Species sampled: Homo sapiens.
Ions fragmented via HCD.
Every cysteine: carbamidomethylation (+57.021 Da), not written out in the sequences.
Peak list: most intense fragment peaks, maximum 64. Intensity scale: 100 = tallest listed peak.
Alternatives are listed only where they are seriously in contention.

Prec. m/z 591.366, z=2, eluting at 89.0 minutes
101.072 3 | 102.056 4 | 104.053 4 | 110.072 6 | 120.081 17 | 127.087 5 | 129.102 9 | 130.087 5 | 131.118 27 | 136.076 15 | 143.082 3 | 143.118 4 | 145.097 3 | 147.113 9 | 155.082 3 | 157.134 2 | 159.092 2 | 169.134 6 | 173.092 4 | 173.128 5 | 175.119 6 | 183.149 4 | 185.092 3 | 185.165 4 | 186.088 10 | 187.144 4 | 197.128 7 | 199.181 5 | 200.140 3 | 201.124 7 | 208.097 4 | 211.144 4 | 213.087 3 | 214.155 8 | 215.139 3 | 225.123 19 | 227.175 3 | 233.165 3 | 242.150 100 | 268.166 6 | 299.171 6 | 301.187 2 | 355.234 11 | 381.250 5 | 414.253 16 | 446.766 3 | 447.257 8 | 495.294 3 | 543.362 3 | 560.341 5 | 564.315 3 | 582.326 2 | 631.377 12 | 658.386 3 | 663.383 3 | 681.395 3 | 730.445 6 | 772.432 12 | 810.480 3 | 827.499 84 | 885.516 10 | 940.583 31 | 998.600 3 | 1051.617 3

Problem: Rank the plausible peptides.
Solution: LQLPVALNSVK, 99%

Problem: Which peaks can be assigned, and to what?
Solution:
- Q immonium, 101.072
- y1-H2O, 129.102
- y1-NH3, 130.087
- y1, 147.113
- int. PV-CO, 169.134
- int. LP-CO, 183.149
- int. PV, 197.128
- int. LP, 211.144
- a2, 214.155
- b2-NH3, 225.123
- b2, 242.150
- int. PVA, 268.166
- int. ALN, 299.171
- b3, 355.234
- int. LPVA, 381.250
- y8^2, 414.253
- y4, 447.257
- int. PVALN, 495.294
- y5, 560.341
- int. PVALNS, 582.326
- y6, 631.377
- y7, 730.445
- y8-NH3, 810.480
- y8, 827.499
- y9, 940.583
- y10-NH3, 1051.617

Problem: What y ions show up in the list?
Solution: y1, y4, y5, y6, y7, y8 and y9.

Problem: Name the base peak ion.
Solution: That's b2 at m/z 242.150, in other words the first 2 residues (LQ), charge 1+.

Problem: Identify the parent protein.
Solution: Envoplakin (EVPL, Q92817), residues 604 to 614.

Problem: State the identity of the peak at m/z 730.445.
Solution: The annotation at m/z 730.445 is y7, which stands for the last 7 residues (VALNSVK), charge 1+.